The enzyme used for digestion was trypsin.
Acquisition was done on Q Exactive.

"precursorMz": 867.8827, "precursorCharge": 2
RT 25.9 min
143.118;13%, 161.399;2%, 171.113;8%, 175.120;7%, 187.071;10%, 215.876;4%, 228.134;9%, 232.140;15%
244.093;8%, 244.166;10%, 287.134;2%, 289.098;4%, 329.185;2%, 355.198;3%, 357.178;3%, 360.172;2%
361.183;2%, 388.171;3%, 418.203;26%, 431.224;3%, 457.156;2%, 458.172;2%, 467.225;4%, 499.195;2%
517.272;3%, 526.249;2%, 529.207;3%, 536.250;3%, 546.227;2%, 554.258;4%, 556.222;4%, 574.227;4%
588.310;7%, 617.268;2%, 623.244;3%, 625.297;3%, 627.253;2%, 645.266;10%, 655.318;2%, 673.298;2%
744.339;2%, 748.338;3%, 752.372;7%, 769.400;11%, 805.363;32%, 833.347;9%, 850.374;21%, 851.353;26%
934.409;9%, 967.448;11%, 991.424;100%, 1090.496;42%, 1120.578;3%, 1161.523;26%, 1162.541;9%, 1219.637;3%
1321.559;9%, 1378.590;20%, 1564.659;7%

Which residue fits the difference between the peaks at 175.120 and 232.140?
Difference 57.020, in line with glycine (G) (residue mass 57.021).

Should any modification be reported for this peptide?
Yes. Modification(s): carbamidomethylation on C6 and carbamidomethylation on C12.

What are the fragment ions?
175.120: y1; 232.140: y2; 361.183: y3; 418.203: y4; 517.272: y5; 588.310: y6; 748.338: y7; 805.363: y8; 934.409: y9; 991.424: y10; 1090.496: y11; 1161.523: y12; 1321.559: y13; 1378.590: y14; 1564.659: y16; 171.113: b2; 228.134: b3; 357.178: b4; 574.227: b6; 645.266: b7; 744.339: b8; 556.222: b6-H2O; 627.253: b7-H2O; 143.118: a2; 329.185: a4; 617.268: a7; 187.071: GE internal; 244.093: GEG internal; 289.098: GC[Carbamidomethyl]A internal

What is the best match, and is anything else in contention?
- AVGEGC[Carbamidomethyl]AVGEGC[Carbamidomethyl]AVGEGR [near certain, 99%]

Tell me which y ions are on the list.
y1, y2, y3, y4, y5, y6, y7, y8, y9, y10, y11, y12, y13, y14 and y16.